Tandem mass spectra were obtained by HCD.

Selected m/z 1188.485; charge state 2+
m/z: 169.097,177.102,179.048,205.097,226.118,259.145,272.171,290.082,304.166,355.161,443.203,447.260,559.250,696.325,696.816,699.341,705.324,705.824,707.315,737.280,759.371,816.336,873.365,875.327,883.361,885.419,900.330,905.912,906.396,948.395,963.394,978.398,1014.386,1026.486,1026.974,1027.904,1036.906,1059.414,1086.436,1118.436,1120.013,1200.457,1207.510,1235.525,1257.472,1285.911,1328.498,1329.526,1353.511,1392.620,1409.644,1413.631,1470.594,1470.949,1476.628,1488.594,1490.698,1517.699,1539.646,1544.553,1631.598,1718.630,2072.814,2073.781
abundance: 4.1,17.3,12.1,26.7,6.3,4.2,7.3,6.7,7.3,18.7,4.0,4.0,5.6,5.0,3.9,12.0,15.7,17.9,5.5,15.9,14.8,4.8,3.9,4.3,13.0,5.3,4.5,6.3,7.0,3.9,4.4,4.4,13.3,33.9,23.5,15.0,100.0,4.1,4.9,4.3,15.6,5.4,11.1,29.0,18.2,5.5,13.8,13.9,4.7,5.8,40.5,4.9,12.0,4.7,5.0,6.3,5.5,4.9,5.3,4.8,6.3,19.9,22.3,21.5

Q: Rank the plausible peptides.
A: GFVPAGESSSEAGGENYKDADEC(cam) (confidence 0.99)

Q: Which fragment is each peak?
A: 179.048 y1, 737.280 y6, 900.330 y7, 1014.386 y8, 1200.457 y10, 1257.472 y11, 1328.498 y12, 1631.598 y15, 1718.630 y16, 2072.814 y20, 1036.906 y20++, 1086.436 y21++, 205.097 b2, 304.166 b3, 1476.628 b16, 290.082 y2-H2O, 1027.904 y20-H2O++, 177.102 a2, 169.097 int. PA, 226.118 int. PAG, 355.161 int. PAGE

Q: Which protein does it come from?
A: Latent-transforming growth factor beta-binding protein 1 (LTBP1, Q14766), residues 1406 to 1428.

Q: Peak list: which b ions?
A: b2, b3 and b16.

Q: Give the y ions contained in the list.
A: y1, y6, y7, y8, y10, y11, y12, y15, y16, y20 and y21.